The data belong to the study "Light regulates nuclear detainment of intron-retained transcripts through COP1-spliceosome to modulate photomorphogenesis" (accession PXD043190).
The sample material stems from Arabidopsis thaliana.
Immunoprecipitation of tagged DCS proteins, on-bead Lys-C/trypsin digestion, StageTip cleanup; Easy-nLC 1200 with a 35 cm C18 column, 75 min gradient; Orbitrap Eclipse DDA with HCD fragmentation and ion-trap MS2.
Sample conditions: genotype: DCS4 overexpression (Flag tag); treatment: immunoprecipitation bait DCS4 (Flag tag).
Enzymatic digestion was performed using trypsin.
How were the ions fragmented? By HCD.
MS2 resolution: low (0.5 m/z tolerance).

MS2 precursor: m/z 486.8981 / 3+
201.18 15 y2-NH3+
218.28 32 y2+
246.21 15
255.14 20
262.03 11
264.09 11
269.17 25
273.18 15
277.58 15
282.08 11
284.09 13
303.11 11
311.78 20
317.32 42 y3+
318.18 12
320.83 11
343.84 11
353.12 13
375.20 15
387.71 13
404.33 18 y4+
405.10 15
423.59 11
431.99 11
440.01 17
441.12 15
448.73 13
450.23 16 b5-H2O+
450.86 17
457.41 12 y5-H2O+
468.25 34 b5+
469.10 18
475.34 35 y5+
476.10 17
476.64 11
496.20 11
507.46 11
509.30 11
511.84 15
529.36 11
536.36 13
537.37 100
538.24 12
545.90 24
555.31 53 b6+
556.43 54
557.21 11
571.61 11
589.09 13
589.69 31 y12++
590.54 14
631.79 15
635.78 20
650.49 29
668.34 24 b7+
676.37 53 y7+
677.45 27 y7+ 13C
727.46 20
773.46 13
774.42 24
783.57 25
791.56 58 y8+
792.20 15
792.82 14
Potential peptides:
- GHSADSLDSNASVAK, probability 99%
Chemical formula: C58H95N19O25; Error: -1.5 ppm; Matched intensity: 34%; Bond coverage: 9 of 14; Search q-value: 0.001